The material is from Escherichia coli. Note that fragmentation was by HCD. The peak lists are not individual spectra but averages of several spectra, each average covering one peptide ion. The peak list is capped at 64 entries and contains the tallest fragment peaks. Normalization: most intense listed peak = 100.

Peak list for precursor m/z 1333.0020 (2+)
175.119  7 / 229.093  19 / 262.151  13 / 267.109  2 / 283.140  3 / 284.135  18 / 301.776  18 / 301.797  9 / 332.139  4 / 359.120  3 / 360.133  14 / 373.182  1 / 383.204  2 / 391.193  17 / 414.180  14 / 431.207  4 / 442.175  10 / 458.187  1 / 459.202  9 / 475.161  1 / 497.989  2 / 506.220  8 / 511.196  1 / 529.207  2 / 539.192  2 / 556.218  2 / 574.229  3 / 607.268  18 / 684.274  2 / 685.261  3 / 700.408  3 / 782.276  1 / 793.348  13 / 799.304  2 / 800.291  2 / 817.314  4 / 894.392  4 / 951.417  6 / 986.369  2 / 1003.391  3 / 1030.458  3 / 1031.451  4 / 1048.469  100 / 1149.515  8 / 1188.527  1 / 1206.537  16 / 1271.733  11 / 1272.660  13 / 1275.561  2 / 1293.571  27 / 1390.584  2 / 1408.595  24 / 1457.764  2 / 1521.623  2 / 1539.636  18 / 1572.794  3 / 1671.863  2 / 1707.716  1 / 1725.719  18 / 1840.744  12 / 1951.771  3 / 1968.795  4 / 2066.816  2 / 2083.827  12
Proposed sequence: GGNMVDQDWMDS[+79.9663]SNPGTWTDESR 70%; else GGNMVDQDWMDSS[+79.9663]NPGTWTDESR 25%
The doubt is over which residue is modified.
Protein's organism: Escherichia coli
Explained peaks under the best match:
  175.119 y1
  262.151 y2
  391.193 y3
  506.220 y4
  607.268 y5
  793.348 y6
  894.392 y7
  951.417 y8
  1048.469 y9
  229.093 b3
  360.133 b4
  459.202 b5
  574.229 b6
  817.314 b8
  1003.391 b9
  373.182 y3-H2O
  1030.458 y9-H2O
  1031.451 y9-NH3
  442.175 b5-NH3
  556.218 b6-H2O
  684.274 b7-H2O
  685.261 b7-NH3
  799.304 b8-H2O
  800.291 b8-NH3
  986.369 b9-NH3
  332.139 a4
  431.207 a5
  359.120 internal DQD
  458.187 internal VDQD